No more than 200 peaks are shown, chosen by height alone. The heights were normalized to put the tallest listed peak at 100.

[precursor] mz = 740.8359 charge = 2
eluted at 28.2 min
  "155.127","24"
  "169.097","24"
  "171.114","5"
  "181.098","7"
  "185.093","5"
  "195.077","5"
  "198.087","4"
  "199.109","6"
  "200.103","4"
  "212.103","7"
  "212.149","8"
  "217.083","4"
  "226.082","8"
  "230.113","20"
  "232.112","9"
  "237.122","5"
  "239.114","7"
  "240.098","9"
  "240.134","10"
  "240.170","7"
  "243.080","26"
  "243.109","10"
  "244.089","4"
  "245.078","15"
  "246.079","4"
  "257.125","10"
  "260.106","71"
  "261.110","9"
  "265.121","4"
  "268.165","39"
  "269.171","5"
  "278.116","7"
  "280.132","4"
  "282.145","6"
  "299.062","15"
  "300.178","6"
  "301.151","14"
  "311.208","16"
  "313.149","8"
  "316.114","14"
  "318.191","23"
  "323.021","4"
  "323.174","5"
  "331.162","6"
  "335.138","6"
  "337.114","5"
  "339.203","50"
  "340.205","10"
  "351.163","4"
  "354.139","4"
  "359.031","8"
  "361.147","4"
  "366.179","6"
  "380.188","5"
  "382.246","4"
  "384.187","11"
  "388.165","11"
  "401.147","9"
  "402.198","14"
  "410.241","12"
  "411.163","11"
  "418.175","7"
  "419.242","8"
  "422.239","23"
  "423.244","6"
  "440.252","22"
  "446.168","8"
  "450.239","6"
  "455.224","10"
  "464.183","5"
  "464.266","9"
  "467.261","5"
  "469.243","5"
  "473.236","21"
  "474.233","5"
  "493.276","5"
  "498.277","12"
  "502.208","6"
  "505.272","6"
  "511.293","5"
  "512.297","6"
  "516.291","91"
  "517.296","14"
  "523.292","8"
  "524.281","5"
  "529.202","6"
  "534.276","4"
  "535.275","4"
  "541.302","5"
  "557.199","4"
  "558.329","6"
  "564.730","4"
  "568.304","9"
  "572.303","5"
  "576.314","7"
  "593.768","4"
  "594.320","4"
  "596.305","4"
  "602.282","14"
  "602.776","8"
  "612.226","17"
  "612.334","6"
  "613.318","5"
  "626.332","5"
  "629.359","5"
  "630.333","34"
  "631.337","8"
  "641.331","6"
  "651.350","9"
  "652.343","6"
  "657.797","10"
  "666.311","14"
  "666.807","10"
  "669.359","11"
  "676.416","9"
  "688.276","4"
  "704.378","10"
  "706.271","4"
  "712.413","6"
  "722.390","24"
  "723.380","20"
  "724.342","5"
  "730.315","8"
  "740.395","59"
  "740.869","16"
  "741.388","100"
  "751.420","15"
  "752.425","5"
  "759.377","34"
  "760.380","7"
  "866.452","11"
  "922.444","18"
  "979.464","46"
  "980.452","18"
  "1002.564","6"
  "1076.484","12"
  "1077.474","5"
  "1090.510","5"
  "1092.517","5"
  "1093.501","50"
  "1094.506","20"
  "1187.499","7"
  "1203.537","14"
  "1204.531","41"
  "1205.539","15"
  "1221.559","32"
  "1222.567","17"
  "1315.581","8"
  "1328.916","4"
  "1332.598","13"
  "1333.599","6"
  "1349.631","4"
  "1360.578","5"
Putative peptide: MQQNGYENPTYK[Label:13C(6)15N(2)]
P(correct): 0.99
Alternative assignments: nothing close
Precursor mass error: +1.9 ppm
Explained intensity: 42%
Source protein: Amyloid-beta precursor protein (APP, P05067)
Matched peaks: y1 (155.13) | PT-CO internal (171.11) | PT-H2O internal (181.10) | PT internal (199.11) | NP internal (212.10) | a2 (232.11) | TY-CO internal (237.12) | b2-NH3 (243.08) | QN internal (243.11) | QQ internal (257.13) | b2 (260.11) | b2 iso1 (261.11) | TY internal (265.12) | y2-H2O (300.18) | NPT internal (313.15) | y2 (318.19) | NGY internal (335.14) | y6++ (380.19) | b3 (388.17) | y3 (419.24) | y4-H2O (498.28) | b4 (502.21) | y4 (516.29) | y4 iso1 (517.30) | y10-H2O++ (602.28) | y5 (630.33) | y5 iso1 (631.34) | y11-H2O++ (666.31) | y11-H2O++ iso1 (666.81) | y6 (759.38) | y6 iso1 (760.38) | y7 (922.44) | y8 (979.46) | y9-NH3 (1076.48) | y9 (1093.50) | y9 iso1 (1094.51) | y10-H2O (1203.54) | y10-NH3 (1204.53) | y10-NH3 iso1 (1205.54) | y10 (1221.56) | y10 iso1 (1222.57) | y11-NH3 (1332.60) | y11-NH3 iso1 (1333.60) | y11 (1349.63)

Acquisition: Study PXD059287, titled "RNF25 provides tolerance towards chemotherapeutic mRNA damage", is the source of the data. Species: Homo sapiens. The sample: strain: HAP1; material: cells; dose: 5 µM; time: 4 hours; extract: diGly (ubiquitin remnant) peptide enrichment. Protein digestion was performed with trypsin. Tandem mass spectra were obtained on Q Exactive Plus by means of HCD fragmentation.